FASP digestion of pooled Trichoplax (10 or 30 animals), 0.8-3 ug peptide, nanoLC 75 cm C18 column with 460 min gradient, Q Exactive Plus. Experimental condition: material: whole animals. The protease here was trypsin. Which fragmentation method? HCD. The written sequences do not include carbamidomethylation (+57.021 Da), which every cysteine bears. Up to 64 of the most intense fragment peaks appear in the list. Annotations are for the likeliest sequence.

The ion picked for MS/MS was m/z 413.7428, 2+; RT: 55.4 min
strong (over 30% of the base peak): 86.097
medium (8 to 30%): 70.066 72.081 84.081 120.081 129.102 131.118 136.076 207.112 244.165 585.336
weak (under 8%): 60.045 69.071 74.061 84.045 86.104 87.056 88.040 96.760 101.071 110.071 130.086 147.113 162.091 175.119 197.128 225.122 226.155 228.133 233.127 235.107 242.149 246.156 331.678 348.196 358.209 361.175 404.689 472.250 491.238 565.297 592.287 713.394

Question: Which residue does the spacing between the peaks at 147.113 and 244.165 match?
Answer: Observed difference: 97.052. Matching residue: proline (P). Residue mass: 97.053.

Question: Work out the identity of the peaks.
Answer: imm(P) = 70.066; imm(Q-NH3) = 84.045; imm(K-NH3) = 84.081; imm(L/I) = 86.097; imm(N) = 87.056; imm(Q) = 101.071; y1-H2O+ = 129.102; y1-NH3+ = 130.086; y1+ = 147.113; b2-NH3+ = 225.122; y2-H2O+ = 226.155; internal LN = 228.133; b2+ = 242.149; y2+ = 244.165; y3+ = 358.209; y4+ = 472.250; y5+ = 585.336; y6+ = 713.394

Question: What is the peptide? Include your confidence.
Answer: IQLNNPK (high, 99%)

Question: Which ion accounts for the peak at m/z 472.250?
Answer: The peak at m/z 472.250 is assigned to y4+, which represents the last 4 residues (NNPK), charge 1+.

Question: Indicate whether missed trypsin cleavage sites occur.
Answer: There are none.

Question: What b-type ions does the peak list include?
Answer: b2.